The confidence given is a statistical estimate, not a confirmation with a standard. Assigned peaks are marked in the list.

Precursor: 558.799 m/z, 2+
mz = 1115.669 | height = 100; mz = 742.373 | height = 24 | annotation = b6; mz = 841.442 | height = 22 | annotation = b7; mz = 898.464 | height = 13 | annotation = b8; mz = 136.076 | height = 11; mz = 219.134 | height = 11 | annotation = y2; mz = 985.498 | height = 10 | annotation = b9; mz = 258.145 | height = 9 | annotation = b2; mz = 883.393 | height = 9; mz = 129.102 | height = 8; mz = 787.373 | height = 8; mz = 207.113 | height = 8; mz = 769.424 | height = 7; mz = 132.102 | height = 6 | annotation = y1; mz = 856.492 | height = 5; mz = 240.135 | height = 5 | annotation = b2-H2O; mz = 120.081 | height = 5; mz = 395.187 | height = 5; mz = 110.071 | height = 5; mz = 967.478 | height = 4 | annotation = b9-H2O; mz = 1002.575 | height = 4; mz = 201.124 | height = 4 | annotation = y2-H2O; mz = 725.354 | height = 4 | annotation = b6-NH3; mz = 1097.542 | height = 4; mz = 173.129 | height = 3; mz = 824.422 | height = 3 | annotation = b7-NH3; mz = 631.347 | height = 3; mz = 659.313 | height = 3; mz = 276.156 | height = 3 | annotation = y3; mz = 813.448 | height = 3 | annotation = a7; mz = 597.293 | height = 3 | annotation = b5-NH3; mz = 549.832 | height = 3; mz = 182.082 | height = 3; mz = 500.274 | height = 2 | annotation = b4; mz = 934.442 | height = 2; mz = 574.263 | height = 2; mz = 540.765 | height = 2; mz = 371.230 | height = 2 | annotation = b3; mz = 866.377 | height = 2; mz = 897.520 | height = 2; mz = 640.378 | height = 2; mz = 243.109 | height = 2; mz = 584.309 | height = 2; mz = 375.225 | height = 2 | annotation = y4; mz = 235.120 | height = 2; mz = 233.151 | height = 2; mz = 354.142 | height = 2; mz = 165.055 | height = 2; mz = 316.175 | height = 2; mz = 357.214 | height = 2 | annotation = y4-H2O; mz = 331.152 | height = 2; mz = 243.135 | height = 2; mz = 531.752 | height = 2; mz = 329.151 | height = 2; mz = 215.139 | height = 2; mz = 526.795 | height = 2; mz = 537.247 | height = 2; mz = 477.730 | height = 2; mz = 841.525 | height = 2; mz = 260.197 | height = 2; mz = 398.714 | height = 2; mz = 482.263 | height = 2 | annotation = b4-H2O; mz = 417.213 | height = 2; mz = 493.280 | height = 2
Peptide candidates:
1) KELENQVGSL: 0.99
Molecular formula: C47H81N13O18 | Theoretical neutral mass: 1115.5823 Da | Cleavages seen: 7 of 9 | From protein: Sarcolemmal membrane-associated protein (SLMAP, Q14BN4) | Location: 716-725 | Taxon: Homo sapiens | Observed mass: 1115.583 Da | Residues the ladder does not order: K1-E2, N5-Q6

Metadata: The sample was taken from Homo sapiens. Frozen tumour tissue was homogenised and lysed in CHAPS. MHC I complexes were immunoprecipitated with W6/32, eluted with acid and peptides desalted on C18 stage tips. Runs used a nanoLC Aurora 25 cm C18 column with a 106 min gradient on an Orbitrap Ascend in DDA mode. Conditions of this sample: material: primary tumor tissue (large intestine); clinical group: colorectal adenocarcinoma; extract: HLA class I peptides (W6/32 immunoprecipitation). Which protease was used? None; the peptides were measured undigested. Source instrument: Orbitrap Ascend.